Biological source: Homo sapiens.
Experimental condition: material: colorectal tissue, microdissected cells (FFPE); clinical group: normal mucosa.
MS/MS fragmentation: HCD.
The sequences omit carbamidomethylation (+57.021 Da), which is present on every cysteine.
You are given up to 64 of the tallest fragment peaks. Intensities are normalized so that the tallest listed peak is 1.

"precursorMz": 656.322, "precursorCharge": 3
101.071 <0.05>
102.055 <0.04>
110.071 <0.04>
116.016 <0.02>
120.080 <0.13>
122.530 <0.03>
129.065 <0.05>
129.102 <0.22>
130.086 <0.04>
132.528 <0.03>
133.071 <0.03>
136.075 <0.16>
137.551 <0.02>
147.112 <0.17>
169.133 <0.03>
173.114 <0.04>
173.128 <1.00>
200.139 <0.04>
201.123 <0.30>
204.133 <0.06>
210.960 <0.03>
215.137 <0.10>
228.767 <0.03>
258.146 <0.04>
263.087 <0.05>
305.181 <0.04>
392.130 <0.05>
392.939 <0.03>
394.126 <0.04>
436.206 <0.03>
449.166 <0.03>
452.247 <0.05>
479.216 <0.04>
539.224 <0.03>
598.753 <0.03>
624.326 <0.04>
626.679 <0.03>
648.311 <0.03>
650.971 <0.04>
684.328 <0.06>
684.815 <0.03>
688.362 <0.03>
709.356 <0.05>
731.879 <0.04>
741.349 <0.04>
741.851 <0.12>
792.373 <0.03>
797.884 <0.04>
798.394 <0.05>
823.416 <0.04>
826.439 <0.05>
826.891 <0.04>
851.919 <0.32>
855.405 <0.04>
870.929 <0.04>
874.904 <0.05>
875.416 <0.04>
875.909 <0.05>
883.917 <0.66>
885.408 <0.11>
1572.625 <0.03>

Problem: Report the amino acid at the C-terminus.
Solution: Lysine (K).

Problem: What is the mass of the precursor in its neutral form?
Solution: The expression (m/z − 1.00728) × 3 evaluates to 1965.944 Da.

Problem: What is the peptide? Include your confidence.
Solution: TVGDINTERPGM[Oxidation]LDFTGK
Certainty: confident, 99%
Competing matches: none in contention

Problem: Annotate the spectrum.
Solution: y1+ = 147.112 | y2+ = 204.133 | y3+ = 305.181 | y4+ = 452.247 | y12++ = 684.328 | y13++ = 741.349 | y14++ = 797.884 | y15++ = 855.405 | y16++ = 883.917 | b2+ = 201.123 | b3+ = 258.146 | y1-H2O+ = 129.102 | y1-NH3+ = 130.086 | y13-CH4SO++ = 709.356 | y16-CH4SO++ = 851.919 | y16-H2O++ = 874.904 | a2+ = 173.128 | imm E = 102.055 | imm F = 120.080

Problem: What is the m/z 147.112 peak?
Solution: It is y1+ at m/z 147.112: the last residue (K), charge 1+.

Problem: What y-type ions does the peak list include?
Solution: y1, y2, y3, y4, y12, y13, y14, y15 and y16.

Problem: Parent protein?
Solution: Acyl-CoA-binding protein (DBI, P07108), residues 36 to 53.